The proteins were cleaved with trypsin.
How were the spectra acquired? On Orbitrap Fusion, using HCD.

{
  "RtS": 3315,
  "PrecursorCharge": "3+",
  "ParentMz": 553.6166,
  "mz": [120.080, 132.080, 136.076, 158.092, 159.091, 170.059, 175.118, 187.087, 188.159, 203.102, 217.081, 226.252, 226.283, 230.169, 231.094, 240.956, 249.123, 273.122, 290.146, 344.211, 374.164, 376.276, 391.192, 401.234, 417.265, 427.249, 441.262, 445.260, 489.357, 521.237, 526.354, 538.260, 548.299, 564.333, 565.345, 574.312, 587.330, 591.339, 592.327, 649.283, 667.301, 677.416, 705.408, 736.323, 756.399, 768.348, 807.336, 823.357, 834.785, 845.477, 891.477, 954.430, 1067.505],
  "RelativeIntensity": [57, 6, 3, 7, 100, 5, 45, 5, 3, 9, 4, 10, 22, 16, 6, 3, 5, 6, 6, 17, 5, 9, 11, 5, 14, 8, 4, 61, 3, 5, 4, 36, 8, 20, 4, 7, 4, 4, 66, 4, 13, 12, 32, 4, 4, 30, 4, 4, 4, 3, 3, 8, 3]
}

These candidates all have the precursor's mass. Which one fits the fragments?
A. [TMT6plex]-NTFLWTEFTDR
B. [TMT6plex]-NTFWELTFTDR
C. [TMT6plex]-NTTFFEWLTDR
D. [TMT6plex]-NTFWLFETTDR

Answer: A
Ion types: b and y; matched: 12 for A, 8 for B, 5 for C and 9 for D.

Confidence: 99%
Peak labels:
y1: 175.118
y2: 290.146
y3: 391.192
y4: 538.260
y5: 667.301
y6: 768.348
y7: 954.430
y8: 1067.505
b1: 344.211
b2: 445.260
b3: 592.327
b4: 705.408
y1-17: 158.092
y2-17: 273.122
y3-17: 374.164
y4-17: 521.237
y5-18: 649.283
b2-18: 427.249
b3-18: 574.312
a2: 417.265
a3: 564.333
a4: 677.416
int TE-28: 203.102
int TD: 217.081
int TE: 231.094
int TF: 249.123
immonium F: 120.080
immonium W: 159.091
tag ion: 230.169